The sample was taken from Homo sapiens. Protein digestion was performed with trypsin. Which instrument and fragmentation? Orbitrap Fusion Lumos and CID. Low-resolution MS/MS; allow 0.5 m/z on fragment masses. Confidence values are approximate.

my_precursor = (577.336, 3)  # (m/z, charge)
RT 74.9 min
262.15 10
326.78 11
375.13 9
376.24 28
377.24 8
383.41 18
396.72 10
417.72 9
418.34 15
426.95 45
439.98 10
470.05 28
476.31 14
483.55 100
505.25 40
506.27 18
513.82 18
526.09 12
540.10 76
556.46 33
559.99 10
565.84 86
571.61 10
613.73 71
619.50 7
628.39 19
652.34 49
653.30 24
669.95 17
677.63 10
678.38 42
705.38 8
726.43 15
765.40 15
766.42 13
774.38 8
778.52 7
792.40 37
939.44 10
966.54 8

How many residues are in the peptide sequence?
11 residues.

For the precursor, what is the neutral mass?
Taking the proton mass 1.00728 off the m/z and then multiplying by 3 gives 1728.986 Da.

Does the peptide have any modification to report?
Yes. To report: a TMT 6/10/11-plex tag on the N-terminus, oxidation on M9 and a TMT 6/10/11-plex tag on K11.

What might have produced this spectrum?
[TMT6plex]-IHAETALLM[Oxidation]EK[TMT6plex] 99%

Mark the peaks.
376.24 y1; 505.25 y2; 652.34 y3; 326.78 y3²⁺; 765.40 y4; 383.41 y4²⁺; 439.98 y5²⁺; 526.09 y7²⁺; 426.95 b6²⁺; 483.55 b7²⁺; 540.10 b8²⁺; 613.73 b9²⁺; 417.72 b6-H2O²⁺; 571.61 prec-H2O³⁺; 377.24 y1 M+1; 506.27 y2 M+1; 653.30 y3 M+1

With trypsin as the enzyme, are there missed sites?
There are none.

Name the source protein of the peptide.
Ubiquitin carboxyl-terminal hydrolase 8 (USP8, P40818), residues 465 to 475.

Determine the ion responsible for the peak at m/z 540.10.
The ion at m/z 540.10 is b8²⁺, corresponding to the first 8 residues (IHAETALL), charge 2+.